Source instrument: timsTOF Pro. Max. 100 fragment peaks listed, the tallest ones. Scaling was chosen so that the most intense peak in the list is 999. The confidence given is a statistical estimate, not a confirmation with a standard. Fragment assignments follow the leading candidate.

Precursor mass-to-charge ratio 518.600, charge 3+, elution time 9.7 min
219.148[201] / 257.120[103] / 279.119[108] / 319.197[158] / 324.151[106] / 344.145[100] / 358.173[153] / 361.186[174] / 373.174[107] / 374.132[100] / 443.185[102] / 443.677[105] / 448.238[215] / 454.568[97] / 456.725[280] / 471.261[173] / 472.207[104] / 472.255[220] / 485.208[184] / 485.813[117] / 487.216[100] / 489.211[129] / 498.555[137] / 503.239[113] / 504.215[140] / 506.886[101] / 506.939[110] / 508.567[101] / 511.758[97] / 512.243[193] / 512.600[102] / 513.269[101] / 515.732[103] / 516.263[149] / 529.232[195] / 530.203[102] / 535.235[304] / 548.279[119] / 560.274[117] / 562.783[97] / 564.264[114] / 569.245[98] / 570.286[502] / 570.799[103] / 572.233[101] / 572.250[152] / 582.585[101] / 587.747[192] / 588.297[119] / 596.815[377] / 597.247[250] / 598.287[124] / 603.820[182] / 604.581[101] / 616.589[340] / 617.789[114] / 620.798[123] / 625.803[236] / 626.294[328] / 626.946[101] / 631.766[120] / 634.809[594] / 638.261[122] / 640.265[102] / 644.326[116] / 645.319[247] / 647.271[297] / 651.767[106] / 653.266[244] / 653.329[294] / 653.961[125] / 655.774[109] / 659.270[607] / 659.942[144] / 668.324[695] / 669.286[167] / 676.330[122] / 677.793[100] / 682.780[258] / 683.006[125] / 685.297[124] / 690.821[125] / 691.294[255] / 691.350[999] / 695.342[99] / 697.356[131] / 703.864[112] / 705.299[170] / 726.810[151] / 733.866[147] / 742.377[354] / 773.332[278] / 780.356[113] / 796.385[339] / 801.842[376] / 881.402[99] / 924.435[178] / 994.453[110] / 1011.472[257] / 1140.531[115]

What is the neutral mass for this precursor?
1552.778 Da, the result of (m/z minus 1.00728) times 3.

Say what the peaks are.
- y3 +ATK, 319.20
- y4 +E, 448.24
- y6 +GY, 668.32
- y7 +Q, 796.39
- y8 +Q, 924.44
- y9 +S, 1011.47
- y10(2+) +K, 570.29
- y11(2+) +E, 634.81
- y12(2+) +I, 691.35
- y9-17, 994.45
- y11-18(2+), 625.80
- y11-17(2+), 626.29
- b13-18(2+), 695.34

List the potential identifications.
* ATIEKSQQGYEATK (confidence 99%)

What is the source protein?
Seed biotin-containing protein SBP65 (LOC101504303, A0A1S2XET4, Cicer arietinum), residues 284 to 297.